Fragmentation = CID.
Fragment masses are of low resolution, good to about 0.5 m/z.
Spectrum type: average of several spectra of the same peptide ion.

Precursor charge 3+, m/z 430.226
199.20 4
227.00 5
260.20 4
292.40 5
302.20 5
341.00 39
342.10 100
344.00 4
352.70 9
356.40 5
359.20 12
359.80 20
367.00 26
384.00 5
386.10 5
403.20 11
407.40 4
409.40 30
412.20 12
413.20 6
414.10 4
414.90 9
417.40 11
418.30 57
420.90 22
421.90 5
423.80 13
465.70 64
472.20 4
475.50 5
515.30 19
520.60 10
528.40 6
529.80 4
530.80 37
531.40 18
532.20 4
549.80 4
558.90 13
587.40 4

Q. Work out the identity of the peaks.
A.
465.70 → y8^2
409.40 → y7^2 or y3
515.30 → y9^2
558.90 → y10^2
412.20 → b8^2
359.20 → b4
403.20 → b8-18^2
352.70 → y6^2
587.40 → y11^2
472.20 → b5
260.20 → b3

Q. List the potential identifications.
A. DGSVILTHGFSR
Estimated confidence: firm

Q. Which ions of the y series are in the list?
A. y6, y8, y9, y10 and y11.

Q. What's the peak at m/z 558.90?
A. Assignment for m/z 558.90: y10^2, i.e. the last 10 residues (SVILTHGFSR), charge 2+.

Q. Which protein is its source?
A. Translation initiation factor eIF2B subunit alpha (gcn3, Q9USP0), residues 135 to 146.

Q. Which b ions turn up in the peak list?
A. b3, b4, b5 and b8.